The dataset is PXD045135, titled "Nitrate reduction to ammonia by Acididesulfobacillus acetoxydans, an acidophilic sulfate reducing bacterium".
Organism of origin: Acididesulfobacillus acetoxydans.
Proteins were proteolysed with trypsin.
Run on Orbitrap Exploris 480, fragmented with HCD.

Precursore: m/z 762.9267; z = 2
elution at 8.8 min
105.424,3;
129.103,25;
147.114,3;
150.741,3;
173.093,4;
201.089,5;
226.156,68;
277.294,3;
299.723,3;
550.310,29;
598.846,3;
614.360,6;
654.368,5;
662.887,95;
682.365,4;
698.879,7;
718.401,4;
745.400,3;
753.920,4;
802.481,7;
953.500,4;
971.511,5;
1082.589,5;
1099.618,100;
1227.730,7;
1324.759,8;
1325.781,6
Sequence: AEPKPAEVRESIAK [90%]
Modifications: none; Monoisotopic mass: 1523.8308 Da; Precursor error: +5.3 ppm; Protein: Beta-defensin antibiotic antimicrobial defensin beta signal defensin bd-32 defb-32 (DEACI_2519, A0A8S0W8J0); Protein's organism: Acididesulfobacillus acetoxydans; Order not fixed by the main ion series: A1-E2, P5-E7, V8-A13
Fragment matches: y_10 1099.618 | y_12^2 662.887 | internal-PK 226.156 | y_10^2 550.310 | y_1-18 129.103 | y_12 1324.759 | y_7 802.481 | y_11^2 614.360 | y_12-17^2 654.368 | b_2 201.089 | y_10-17 1082.589 | y_13-18^2 718.401 | p-18^2 753.920 | a_2 173.093 | y_1 147.114